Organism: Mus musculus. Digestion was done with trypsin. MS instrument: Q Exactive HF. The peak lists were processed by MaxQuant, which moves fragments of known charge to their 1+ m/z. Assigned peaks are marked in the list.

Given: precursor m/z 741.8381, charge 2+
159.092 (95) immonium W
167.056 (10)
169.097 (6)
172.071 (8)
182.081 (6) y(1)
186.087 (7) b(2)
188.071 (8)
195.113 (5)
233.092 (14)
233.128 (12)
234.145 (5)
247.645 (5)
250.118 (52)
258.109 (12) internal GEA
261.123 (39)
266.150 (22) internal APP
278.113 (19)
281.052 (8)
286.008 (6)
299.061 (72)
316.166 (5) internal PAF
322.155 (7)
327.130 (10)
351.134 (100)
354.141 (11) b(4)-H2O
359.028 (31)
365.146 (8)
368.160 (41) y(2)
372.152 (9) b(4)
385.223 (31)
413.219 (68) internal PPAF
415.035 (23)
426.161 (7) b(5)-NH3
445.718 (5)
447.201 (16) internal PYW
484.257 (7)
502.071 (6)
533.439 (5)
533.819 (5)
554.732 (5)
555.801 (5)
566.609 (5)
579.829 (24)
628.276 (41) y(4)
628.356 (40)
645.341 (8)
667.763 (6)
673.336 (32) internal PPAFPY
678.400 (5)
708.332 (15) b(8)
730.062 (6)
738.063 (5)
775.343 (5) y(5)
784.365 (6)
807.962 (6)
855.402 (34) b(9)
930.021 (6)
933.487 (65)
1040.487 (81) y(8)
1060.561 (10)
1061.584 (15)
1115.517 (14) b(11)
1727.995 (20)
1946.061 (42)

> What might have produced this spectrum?
ANGEAPPAFPYWY
Certainty: 0.99
Next best: none close

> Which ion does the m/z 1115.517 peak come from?
Peak at m/z 1115.517, assigned b(11): the first 11 residues (ANGEAPPAFPY), charge 1+.

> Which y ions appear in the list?
y1, y2, y4, y5 and y8.

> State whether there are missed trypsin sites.
No missed sites.